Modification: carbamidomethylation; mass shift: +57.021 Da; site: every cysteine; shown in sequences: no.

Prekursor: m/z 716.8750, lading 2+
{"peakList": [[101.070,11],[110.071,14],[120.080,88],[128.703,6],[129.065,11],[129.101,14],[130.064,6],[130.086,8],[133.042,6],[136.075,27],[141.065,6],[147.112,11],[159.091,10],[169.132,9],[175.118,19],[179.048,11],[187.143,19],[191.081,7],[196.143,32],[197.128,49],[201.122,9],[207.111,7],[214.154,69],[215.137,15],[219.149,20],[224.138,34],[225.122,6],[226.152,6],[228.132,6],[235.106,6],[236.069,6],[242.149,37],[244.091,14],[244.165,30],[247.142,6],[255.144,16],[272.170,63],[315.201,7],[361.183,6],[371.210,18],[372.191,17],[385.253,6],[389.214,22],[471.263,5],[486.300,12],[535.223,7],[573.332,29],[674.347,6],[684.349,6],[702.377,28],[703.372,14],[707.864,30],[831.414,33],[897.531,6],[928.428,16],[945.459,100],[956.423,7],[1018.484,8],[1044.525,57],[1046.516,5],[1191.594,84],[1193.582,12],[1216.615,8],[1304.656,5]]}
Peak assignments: 101.070 a1, 120.080 F immonium, 175.118 y1, 187.143 internal TI-CO, 197.128 internal TI-H2O, 214.154 a2, 215.137 internal TI, 219.149 internal FV-CO, 224.138 b2-H2O, 225.122 b2-NH3, 242.149 b2, 244.091 internal NE, 247.142 internal FV, 255.144 y2-NH3, 272.170 y2, 361.183 internal FVN, 371.210 b3-H2O, 372.191 b3-NH3, 385.253 y3, 389.214 b3, 471.263 b4-NH3, 486.300 y4, 573.332 y5, 702.377 y6, 707.864 parent-H2O^2, 831.414 y7, 928.428 y8-NH3, 945.459 y8, 1044.525 y9, 1191.594 y10
Top hit: QLFVNEESTIPR - 0.99
PTMs: none; Formula: C63H101N17O21; Calculated mass: 1431.7358 Da; Precursor error: -0.2 ppm; Explained intensity: 73%; Backbone bonds with an ion: 10 of 11; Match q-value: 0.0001; From protein: Polymeric immunoglobulin receptor (PIGR, P01833); Protein positions: 343-354; Taxon: Homo sapiens; Precursor neutral mass: 1431.735 Da; Order not shown by the fragments: Q1-L2

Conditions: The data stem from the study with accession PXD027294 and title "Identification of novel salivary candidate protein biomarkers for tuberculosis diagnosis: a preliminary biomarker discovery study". Sample organism: Homo sapiens. The sample: material: saliva. Peptides were generated by digestion with trypsin. Instrument: Q Exactive (fragmentation by HCD).